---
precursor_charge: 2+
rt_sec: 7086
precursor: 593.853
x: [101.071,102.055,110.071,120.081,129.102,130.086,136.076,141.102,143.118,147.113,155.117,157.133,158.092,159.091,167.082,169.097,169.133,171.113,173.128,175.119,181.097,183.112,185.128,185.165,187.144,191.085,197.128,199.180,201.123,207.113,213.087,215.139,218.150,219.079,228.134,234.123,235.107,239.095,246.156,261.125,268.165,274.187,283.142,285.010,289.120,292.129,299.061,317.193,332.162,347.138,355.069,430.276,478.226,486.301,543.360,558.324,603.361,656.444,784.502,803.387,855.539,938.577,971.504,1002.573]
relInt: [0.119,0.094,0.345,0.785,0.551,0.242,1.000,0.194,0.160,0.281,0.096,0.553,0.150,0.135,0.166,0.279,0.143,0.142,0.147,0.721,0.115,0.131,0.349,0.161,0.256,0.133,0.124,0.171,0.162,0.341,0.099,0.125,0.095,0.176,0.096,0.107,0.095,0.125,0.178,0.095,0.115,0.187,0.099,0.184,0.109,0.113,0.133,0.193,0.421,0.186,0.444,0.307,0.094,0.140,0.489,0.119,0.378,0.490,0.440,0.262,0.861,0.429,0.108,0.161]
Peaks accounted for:
175.12 → y1
246.16 → y2
317.19 → y3
430.28 → y4
543.36 → y5
656.44 → y6
784.50 → y7
855.54 → y8
1002.57 → y9
185.13 → b2
332.16 → b3
158.09 → y1-NH3
938.58 → y9-CH4SO
268.17 → b3-CH4SO
157.13 → a2
347.14 → internal-M[+15.9949]AQ
101.07 → imm Q
Ranked matches:
* AIM[+15.9949]AQILLAAR 0.99
PTMs: oxidation on M3
Formula: C52H95N15O14S
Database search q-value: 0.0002
Residues the ladder does not order: A1-I2

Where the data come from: The sample: organism: microbial mat metagenome (Epsilon- and Gammaproteobacteria); material: filamentous microbial biofilm; setting: shallow-water marine gas vent, about 3 m depth; extract: total protein, Laemmli buffer and urea, in-gel trypsin digest; method: label-free nanoLC-MS/MS, C18, Q Exactive HF, data-dependent acquisition. Cleaved with trypsin.